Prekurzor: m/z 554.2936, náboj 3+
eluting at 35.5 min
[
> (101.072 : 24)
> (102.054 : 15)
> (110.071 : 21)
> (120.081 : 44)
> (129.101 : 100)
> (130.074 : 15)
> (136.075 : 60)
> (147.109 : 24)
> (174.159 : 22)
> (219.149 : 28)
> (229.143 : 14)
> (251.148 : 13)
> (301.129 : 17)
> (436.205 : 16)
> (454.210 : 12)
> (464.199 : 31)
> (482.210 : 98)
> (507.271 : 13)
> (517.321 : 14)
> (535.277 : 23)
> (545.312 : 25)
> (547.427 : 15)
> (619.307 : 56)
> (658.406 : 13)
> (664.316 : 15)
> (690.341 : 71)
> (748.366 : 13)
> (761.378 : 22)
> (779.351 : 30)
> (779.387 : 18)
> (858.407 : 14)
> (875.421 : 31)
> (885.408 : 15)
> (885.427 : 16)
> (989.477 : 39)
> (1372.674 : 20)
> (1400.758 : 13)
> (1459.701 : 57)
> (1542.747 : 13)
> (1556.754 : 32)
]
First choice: FVQGLLQNAASNAEAK [fairly confident, 90%]
PTMs: none
Chemical formula: C72H117N21O24
Calculated monoisotopic mass: 1659.8580 Da
Error: +0.6 ppm
Explained intensity: 37%
Measured neutral mass: 1659.859 Da
Order not shown by the fragments: F1-L5, L6-Q7, S11-K16
Matched peaks: {"129.101": "y1-H2O", "690.341": "y7", "619.307": "y6", "120.081": "imm F", "875.421": "y9", "219.149": "a2", "545.312": "b5", "101.072": "imm Q", "761.378": "y8", "102.054": "imm E"}

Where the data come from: Enzymatic digestion was performed using trypsin.